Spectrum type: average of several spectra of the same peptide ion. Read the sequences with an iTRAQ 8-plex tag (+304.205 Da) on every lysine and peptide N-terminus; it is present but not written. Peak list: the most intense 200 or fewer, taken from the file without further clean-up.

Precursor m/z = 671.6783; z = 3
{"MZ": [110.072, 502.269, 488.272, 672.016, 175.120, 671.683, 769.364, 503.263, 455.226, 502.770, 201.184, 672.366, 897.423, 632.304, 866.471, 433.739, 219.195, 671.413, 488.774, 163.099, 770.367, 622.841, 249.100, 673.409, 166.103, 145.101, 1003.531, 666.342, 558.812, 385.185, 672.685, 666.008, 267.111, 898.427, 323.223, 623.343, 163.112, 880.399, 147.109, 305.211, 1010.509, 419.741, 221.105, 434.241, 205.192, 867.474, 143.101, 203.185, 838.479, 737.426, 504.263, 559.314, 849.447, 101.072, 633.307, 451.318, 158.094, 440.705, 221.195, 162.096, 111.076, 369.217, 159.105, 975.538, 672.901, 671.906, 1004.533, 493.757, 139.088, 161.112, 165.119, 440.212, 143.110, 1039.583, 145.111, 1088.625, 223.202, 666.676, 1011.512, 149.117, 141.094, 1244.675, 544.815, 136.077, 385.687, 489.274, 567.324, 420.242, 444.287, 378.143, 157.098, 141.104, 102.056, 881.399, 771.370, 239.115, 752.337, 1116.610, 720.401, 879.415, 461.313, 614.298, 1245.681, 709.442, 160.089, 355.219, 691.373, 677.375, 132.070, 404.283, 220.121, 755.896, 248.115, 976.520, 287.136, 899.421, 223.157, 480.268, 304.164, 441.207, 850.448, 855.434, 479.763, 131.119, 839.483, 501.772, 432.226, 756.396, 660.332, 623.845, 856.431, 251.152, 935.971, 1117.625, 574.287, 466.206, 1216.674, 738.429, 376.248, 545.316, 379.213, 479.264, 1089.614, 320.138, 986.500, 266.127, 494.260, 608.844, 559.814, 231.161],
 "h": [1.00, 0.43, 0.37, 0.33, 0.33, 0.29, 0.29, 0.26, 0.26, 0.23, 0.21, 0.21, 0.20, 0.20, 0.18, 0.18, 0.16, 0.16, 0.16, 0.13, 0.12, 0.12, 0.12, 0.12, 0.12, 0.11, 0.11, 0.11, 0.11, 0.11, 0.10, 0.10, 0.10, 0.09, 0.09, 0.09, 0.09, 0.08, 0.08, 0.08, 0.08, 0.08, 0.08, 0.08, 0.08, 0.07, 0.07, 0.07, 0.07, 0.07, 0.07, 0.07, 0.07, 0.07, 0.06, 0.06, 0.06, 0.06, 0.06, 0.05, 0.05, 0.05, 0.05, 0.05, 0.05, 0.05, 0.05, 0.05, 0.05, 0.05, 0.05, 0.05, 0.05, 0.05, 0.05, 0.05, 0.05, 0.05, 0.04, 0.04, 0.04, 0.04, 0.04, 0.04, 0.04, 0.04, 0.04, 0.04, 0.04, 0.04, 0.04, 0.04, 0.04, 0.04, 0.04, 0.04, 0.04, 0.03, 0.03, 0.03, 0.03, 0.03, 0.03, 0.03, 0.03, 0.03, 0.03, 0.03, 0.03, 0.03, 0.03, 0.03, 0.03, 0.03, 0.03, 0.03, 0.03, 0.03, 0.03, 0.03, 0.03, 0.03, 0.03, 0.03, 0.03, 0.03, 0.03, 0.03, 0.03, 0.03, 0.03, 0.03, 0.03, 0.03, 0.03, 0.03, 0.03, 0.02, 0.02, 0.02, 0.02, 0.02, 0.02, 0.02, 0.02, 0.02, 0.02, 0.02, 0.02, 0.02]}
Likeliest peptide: RFEEHLQHEAQER [0.99]
Mods: only the fixed ones
Calculated monoisotopic mass: 2012.0131 Da
Backbone bonds with an ion: 11 of 12
From protein: Universal stress protein UP12 (uspG, P39177)
Species: Escherichia coli
Fragment ions:
* 175.120 = y1
* 304.164 = y2
* 432.226 = y3
* 503.263 = y4
* 632.304 = y5
* 769.364 = y6
* 385.185 = y6^2
* 897.423 = y7
* 1010.509 = y8
* 574.287 = y9^2
* 461.313 = b1
* 231.161 = b1^2
* 737.426 = b3
* 369.217 = b3^2
* 866.471 = b4
* 433.739 = b4^2
* 1003.531 = b5
* 502.269 = b5^2
* 1116.610 = b6
* 558.812 = b6^2
* 1244.675 = b7
* 622.841 = b7^2
* 691.373 = b8^2
* 755.896 = b9^2
* 855.434 = b11^2
* 158.094 = y1-NH3
* 287.136 = y2-NH3
* 614.298 = y5-H2O
* 752.337 = y6-NH3
* 879.415 = y7-H2O
* 880.399 = y7-NH3
* 440.212 = y7-H2O^2
* 440.705 = y7-NH3^2
* 720.401 = b3-NH3
* 849.447 = b4-NH3
* 986.500 = b5-NH3
* 493.757 = b5-NH3^2
* 709.442 = a3
* 838.479 = a4
* 975.538 = a5
* 1088.625 = a6
* 1216.674 = a7
* 666.008 = prec-NH3^3
* 671.683 = prec^3
* 223.157 = int(HL-CO)
* 239.115 = int(EH-CO)
* 249.100 = int(EH-H2O)
* 251.152 = int(HL)
* 266.127 = int(QH)
* 267.111 = int(EH)
* 379.213 = int(HLQ)
* 466.206 = int(QHEA)
* 101.072 = imm Q
* 102.056 = imm E
* 110.072 = imm H
* 305.211 = whole tag
* 111.076 = imm H+i
* 385.687 = y6^2+i
* 434.241 = b4^2+i
* 441.207 = y7-NH3^2+i
* 494.260 = b5-NH3^2+i
* 502.770 = b5^2+i
* 504.263 = y4+i
* 559.314 = b6^2+i
* 559.814 = b6^2+2i
* 623.343 = b7^2+i
* 623.845 = b7^2+2i
* 633.307 = y5+i
* 666.342 = prec-NH3^3+i
* 666.676 = prec-NH3^3+2i
* 672.016 = prec^3+i
* 738.429 = b3+i
* 756.396 = b9^2+i
* 770.367 = y6+i
* 771.370 = y6+2i
* 839.483 = a4+i
* 850.448 = b4-NH3+i
* 867.474 = b4+i
* 881.399 = y7-NH3+i
* 898.427 = y7+i
* 899.421 = y7+2i
* 1004.533 = b5+i
* 1011.512 = y8+i
* 1089.614 = a6+i
* 1117.625 = b6+i
* 1245.681 = b7+i

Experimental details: Sample: Escherichia coli. The method of fragmentation was HCD.